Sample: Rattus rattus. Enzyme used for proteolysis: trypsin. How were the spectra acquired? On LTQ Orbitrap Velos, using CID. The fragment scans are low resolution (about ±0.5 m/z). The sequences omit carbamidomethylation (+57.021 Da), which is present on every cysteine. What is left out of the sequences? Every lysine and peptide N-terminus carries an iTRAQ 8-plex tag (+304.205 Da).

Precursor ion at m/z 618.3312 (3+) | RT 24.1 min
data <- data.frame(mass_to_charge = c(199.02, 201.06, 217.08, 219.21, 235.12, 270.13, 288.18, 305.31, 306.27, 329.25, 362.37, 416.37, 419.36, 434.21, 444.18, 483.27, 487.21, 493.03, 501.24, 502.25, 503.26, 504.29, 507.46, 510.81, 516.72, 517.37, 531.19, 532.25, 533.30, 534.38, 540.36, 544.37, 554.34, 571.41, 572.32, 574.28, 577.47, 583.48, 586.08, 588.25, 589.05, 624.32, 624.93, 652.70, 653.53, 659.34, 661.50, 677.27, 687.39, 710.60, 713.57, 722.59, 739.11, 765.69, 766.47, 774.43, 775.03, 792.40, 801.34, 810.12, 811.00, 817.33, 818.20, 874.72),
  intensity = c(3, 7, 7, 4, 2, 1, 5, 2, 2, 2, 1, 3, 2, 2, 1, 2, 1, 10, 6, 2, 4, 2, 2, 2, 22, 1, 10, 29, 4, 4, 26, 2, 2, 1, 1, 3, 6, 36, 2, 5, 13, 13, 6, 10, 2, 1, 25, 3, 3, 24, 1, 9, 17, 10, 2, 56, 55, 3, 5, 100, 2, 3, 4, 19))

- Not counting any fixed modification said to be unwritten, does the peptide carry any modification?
  None.

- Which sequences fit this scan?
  {"GGLPKDAGDGAAES": 0.99}

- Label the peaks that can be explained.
  235.12 y2, 306.27 y3, 677.27 y8, 792.40 y9, 661.50 y11^2+, 532.25 b3, 589.05 b6^2+, 624.32 b7^2+, 710.60 b9^2+, 739.11 b10^2+, 774.43 b11^2+, 810.12 b12^2+, 874.72 b13^2+, 217.08 y2-H2O, 288.18 y3-H2O, 765.69 b11-H2O^2+, 531.19 y6-H2O or b5^2+, 533.30 b3 M+1

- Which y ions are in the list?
  y2, y3, y8, y9 and y11.

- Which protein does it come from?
  Similar to human chromosome 1 open reading frame 122 (C5h1orf122, A0ABK0LUK5, Rattus norvegicus), residues 188 to 201.

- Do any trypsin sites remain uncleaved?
  1, after K5.